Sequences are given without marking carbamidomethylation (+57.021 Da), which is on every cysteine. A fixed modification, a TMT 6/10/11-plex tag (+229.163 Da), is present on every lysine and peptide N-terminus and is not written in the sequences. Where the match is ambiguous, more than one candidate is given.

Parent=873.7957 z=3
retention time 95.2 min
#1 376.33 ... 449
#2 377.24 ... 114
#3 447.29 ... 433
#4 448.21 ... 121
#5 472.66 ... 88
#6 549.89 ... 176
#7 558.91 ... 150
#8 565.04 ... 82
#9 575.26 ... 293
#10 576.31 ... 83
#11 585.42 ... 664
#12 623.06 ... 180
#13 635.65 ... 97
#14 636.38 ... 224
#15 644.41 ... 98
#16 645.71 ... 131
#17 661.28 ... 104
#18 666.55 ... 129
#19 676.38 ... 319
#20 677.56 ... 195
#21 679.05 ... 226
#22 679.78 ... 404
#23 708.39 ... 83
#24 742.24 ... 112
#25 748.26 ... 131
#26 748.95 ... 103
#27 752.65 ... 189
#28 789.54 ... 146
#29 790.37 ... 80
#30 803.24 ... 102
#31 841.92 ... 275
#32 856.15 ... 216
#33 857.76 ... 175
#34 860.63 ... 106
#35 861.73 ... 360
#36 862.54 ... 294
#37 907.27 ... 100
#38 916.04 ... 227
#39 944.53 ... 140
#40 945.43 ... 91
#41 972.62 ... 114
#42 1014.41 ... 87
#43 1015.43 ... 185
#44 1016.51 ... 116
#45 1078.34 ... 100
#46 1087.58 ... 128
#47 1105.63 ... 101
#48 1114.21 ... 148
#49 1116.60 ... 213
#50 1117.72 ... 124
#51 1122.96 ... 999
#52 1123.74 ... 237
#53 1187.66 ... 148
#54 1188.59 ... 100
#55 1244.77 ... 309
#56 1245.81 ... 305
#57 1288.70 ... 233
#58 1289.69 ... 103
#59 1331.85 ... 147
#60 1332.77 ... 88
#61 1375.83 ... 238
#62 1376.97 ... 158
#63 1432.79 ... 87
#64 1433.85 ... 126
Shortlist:
1. EAACSPVATATSPTQELTQAK: 99%
Mods: only the fixed ones
Molecular formula: C105[13C]8H189N27[15N]2O39S
Calculated mass: 2618.3627 Da
Mass error: +1.0 ppm
Intensity explained: 66%
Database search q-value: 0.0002
Species: Paratrimastix pyriformis
Order not shown by the fragments: E1-C4, P6-V7, P13-E16
Fragment assignments: 376.33 y1; 447.29 y2; 575.26 y3; 676.38 y4; 789.54 y5; 1244.77 y9; 623.06 y9++; 1331.85 y10; 666.55 y10++; 1432.79 y11; 752.65 y12++; 803.24 y13++; 661.28 b4; 748.26 b5; 944.53 b7; 1015.43 b8; 1116.60 b9; 1187.66 b10; 1288.70 b11; 1375.83 b12; 916.04 b16++; 972.62 b17++; 1122.96 b20++; 585.42 b10-H2O++; 679.78 b12-H2O++; 377.24 y1 isotope; 448.21 y2 isotope; 576.31 y3 isotope; 790.37 y5 isotope; 945.43 b7 isotope; 1016.51 b8 isotope; 1117.72 b9 isotope; 1188.59 b10 isotope; 1245.81 y9 isotope; 1289.69 b11 isotope; 1332.77 y10 isotope; 1376.97 b12 isotope

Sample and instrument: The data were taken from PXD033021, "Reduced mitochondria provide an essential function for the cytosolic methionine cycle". The sample was obtained from Paratrimastix pyriformis. Conditions of this sample: material: cells; tmt channels: differential centrifugation subcellular fractions (LOPIT). Peptides were produced with trypsin as the protease. MS/MS on Orbitrap Fusion, fragmentation by CID. Low-resolution MS/MS; allow 0.5 m/z on fragment masses.